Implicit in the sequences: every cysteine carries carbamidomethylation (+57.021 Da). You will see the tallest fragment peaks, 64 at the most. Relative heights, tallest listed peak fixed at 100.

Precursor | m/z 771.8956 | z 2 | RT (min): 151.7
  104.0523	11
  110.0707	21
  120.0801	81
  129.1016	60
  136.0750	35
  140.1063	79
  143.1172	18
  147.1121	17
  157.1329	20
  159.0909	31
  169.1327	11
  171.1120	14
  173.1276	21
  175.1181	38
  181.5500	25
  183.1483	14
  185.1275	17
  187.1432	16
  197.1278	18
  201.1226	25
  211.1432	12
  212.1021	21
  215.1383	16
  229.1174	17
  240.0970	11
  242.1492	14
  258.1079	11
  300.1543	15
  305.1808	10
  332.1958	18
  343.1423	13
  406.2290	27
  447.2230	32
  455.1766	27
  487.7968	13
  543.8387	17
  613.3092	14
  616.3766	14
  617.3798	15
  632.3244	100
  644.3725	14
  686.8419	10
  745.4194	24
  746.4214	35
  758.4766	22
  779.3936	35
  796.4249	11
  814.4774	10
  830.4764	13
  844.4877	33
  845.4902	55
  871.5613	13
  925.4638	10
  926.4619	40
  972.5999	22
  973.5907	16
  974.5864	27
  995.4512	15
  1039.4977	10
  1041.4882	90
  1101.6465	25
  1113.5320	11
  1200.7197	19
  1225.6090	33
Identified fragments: y1 = 147.1121, y3 = 305.1808, y4 = 406.2290, y6 = 632.3244, y7 = 779.3936, y8 = 926.4619, y9 = 1041.4882, y10 = 1225.6090, y10++ = 613.3092, y11++ = 686.8419, b2 = 171.1120, y1-H2O = 129.1016, a2 = 143.1172, internal FK[Propionyl]D = 447.2230, imm F = 120.0801
Best match: GLFK[Propionyl]DFFPETGTK, probability 90%
Modified residues: propionylation on K4; Chemical formula: C74H107N15O21; Precursor mass error: +0.0 ppm; Cleavages seen: 9 of 12; Source protein: Tyrosine--tRNA ligase, mitochondrial (YARS2, Q9Y2Z4); Location: 46-58; Precursor neutral mass: 1541.777 Da; Stretches of unproven order: G1-L2, P8-E9, G11-T12

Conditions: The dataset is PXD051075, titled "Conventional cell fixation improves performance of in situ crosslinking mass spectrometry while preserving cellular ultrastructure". Species listed for the study: Escherichia coli and Homo sapiens. Sample conditions: strain: A549; material: cells; treatment: no fixation; dose: 1 mM labeling reagent; time: 30 min labeling; medium: Ham's F-12K with 10% FBS. Protease used: trypsin. Acquired on Orbitrap Eclipse with HCD.